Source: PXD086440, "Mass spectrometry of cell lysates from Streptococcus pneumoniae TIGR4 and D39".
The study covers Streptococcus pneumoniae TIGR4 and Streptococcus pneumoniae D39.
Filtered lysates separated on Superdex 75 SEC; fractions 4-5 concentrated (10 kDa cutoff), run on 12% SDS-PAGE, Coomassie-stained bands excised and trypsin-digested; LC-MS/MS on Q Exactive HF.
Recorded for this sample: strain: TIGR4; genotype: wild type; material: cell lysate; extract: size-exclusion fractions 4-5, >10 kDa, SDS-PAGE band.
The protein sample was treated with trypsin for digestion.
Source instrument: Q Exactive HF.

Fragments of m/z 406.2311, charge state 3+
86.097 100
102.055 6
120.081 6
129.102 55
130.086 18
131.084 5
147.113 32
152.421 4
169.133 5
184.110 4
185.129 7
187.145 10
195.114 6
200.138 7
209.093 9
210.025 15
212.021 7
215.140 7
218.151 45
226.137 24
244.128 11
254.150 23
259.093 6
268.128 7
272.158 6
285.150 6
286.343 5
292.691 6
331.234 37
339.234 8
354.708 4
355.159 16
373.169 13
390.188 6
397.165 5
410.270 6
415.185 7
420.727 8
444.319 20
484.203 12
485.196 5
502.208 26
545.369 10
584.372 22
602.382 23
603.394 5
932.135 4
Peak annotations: 147.11 is y(1) +K, 218.15 is y(2) +A, 331.23 is y(3) +L, 444.32 is y(4) +I, 545.37 is y(5) +T, 602.38 is y(6) +G, 244.13 is b(2) +DK, 373.17 is b(3) +E, 502.21 is b(4) +E, 129.10 is y(1)-H2O, 130.09 is y(1)-NH3, 200.14 is y(2)-H2O, 584.37 is y(6)-H2O, 292.69 is y(6)-H2O²⁺, 355.16 is b(3)-H2O, 484.20 is b(4)-H2O, 485.20 is b(4)-NH3, 185.13 is internal-LA, 187.15 is internal-TI-CO, 215.14 is internal-TI, 254.15 is internal-IGT-H2O, 259.09 is internal-EE, 272.16 is internal-IGT, 86.10 is immonium L/I, 102.06 is immonium E
Proposed peptides:
1. DKEEIGTILAK - 0.99
PTMs: none
Share of listed intensity explained: 77%
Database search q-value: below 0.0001
Protein: NADP-dependent glyceraldehyde-3-phosphate dehydrogenase (gapN, A0A0H2UQ00)
Residues: 77-87
Measured neutral mass: 1215.671 Da
Order taken from the database: D1-K2